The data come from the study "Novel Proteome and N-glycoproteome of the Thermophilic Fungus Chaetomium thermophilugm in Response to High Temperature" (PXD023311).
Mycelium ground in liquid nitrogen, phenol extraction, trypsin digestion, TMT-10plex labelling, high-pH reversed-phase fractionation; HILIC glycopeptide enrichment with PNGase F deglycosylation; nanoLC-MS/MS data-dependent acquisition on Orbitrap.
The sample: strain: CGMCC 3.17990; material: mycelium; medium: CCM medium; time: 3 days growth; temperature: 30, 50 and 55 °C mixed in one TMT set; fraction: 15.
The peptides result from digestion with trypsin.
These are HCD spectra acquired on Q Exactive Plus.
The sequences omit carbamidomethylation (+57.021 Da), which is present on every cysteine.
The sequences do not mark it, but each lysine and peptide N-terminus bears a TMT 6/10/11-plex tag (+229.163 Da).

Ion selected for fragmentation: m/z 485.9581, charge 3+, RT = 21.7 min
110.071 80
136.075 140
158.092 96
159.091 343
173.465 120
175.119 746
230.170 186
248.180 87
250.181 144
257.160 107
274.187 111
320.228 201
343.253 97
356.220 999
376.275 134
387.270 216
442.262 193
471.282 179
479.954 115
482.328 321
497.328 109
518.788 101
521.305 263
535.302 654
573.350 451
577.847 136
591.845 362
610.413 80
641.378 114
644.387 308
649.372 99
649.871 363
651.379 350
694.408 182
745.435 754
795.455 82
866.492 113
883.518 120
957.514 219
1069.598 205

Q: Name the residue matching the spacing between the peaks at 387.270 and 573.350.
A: Gap of 186.080 observed, consistent with residue mass 186.079 for tryptophan (W).

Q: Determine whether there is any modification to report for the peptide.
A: Negative.

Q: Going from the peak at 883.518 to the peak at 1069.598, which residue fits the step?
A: The separation is 186.080, consistent with tryptophan (W) at residue mass 186.079.

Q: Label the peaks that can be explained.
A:
175.119 → y1 +R
274.187 → y2 +V
387.270 → y3 +I
573.350 → y4 +W
644.387 → y5 +A
745.435 → y6 +T
957.514 → y8 +PD
343.253 → b1 +L
250.181 → b2++ +R
356.220 → b4++ +PD
883.518 → b6 +TA
442.262 → b6++
1069.598 → b7 +W
535.302 → b7++
591.845 → b8++ +I
641.378 → b9++ +V
158.092 → y1-NH3
257.160 → y2-NH3
482.328 → b2-NH3
694.408 → b4-NH3
795.455 → b5-NH3
866.492 → b6-NH3
479.954 → precursor-H2O+++
159.091 → imm(W)
230.170 → tag ion

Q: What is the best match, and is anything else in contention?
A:
  LRPDTAWIVR 99%

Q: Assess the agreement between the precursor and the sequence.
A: The theoretical m/z is 485.9593, which gives an error of -2.5 ppm.

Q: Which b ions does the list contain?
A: b1, b2, b4, b6, b7, b8 and b9.

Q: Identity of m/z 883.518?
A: The m/z 883.518 peak is b6, meaning the first 6 residues (LRPDTA), charge 1+.